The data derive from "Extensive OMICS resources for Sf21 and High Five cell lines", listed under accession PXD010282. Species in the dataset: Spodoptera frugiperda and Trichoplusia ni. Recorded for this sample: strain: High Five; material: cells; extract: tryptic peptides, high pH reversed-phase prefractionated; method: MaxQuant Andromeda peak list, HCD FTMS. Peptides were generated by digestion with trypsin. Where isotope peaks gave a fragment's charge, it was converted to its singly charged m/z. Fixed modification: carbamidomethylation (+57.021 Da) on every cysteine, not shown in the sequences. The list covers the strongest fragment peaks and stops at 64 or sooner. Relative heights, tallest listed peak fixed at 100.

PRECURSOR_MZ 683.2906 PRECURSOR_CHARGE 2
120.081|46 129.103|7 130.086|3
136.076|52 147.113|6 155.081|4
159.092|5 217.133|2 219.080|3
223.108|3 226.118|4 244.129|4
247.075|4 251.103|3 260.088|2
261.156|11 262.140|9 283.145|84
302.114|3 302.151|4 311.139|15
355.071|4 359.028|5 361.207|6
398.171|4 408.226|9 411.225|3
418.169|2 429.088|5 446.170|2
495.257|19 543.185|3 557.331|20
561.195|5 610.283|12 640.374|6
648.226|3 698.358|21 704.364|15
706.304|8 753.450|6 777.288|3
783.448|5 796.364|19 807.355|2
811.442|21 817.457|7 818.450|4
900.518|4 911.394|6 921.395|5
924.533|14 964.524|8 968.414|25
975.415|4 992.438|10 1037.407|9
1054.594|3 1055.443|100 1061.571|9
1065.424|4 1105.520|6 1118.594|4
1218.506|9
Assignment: FYSGDWDSFNK
How sure: confident, 99%
Chemical formula: C64H80N14O20
Precursor error: -0.5 ppm
Share of listed intensity explained: 63%
Backbone bonds with an ion: 10 of 10
Order taken from the database: none
Peaks accounted for:
120.081|46[immonium F] 129.103|7[y1-18] 130.086|3[y1-17]
136.076|52[immonium Y] 147.113|6[y1] 155.081|4[none]
159.092|5[immonium W] 217.133|2[none] 219.080|3[none]
223.108|3[int(YS-28)] 226.118|4[none] 244.129|4[y2-17]
247.075|4[none] 251.103|3[int(YS)] 260.088|2[int(SGD)]
261.156|11[y2] 262.140|9[none] 283.145|84[a2]
302.114|3[int(DW)] 302.151|4[none] 311.139|15[b2]
355.071|4[none] 359.028|5[none] 361.207|6[none]
398.171|4[b3] 408.226|9[y3] 411.225|3[none]
418.169|2[none] 429.088|5[none] 446.170|2[int(SGDW)]
495.257|19[y4] 543.185|3[none] 557.331|20[none]
561.195|5[none] 610.283|12[y5] 640.374|6[none]
648.226|3[none] 698.358|21[none] 704.364|15[none]
706.304|8[none] 753.450|6[none] 777.288|3[none]
783.448|5[none] 796.364|19[y6] 807.355|2[none]
811.442|21[none] 817.457|7[none] 818.450|4[none]
900.518|4[none] 911.394|6[y7] 921.395|5[none]
924.533|14[none] 964.524|8[none] 968.414|25[y8]
975.415|4[none] 992.438|10[none] 1037.407|9[none]
1054.594|3[none] 1055.443|100[y9] 1061.571|9[none]
1065.424|4[none] 1105.520|6[none] 1118.594|4[none]
1218.506|9[y10]